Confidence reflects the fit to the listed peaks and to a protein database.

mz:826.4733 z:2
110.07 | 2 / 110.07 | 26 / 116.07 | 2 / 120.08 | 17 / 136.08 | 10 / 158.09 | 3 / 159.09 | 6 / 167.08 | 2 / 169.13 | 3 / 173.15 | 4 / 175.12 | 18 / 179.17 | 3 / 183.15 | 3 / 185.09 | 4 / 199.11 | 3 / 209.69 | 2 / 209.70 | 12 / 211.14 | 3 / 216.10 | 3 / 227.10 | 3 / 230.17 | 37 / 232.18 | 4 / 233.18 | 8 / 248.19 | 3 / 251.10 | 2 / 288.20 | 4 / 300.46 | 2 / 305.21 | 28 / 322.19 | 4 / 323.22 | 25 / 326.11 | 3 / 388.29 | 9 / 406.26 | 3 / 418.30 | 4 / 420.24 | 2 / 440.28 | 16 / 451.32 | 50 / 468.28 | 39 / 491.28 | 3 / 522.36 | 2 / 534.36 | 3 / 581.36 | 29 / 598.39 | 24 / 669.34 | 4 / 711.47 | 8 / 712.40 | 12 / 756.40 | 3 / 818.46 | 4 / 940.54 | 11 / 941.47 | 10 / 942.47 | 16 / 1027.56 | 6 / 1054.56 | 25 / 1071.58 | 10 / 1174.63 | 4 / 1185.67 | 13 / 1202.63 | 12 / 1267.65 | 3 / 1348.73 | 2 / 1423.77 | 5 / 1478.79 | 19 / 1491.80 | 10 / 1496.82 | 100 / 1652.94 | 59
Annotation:
m/z 451.32: y1
m/z 598.39: y2
m/z 711.47: y3
m/z 940.54: y5
m/z 1071.58: y6
m/z 468.28: b1
m/z 581.36: b2
m/z 712.40: b3
m/z 941.47: b5
m/z 1054.56: b6
m/z 440.28: a1
m/z 120.08: F immonium
m/z 136.08: Y immonium
m/z 305.21: intact tag
Candidate peptides: {"(tmtpro)-YLMDNLFK(tmtpro)": "99%"}
Modified residues: a TMTpro tag on the N-terminus and a TMTpro tag on K8; Monoisotopic mass: 1650.9300 Da; Mass error: +1.2 ppm; Matched intensity: 38%; Cleavages seen: 6 of 7; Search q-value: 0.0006; Protein match: BCL2/adenovirus E1B 19 kDa protein-interacting protein 2 isoform X1 (BNIP2, A0A9F2WD63); Protein's organism: Python bivittatus; Residues whose order the peaks leave open: D4-N5

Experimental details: Sample species: Python bivittatus. Sample conditions: material: heart ventricle tissue; mixed: pooled feeding timepoints (TMT multiplex). The proteins underwent trypsin digestion. Instrument used: Q Exactive HF-X. Multiply charged fragments may be listed at their singly charged m/z, since the data were charge-deconvoluted.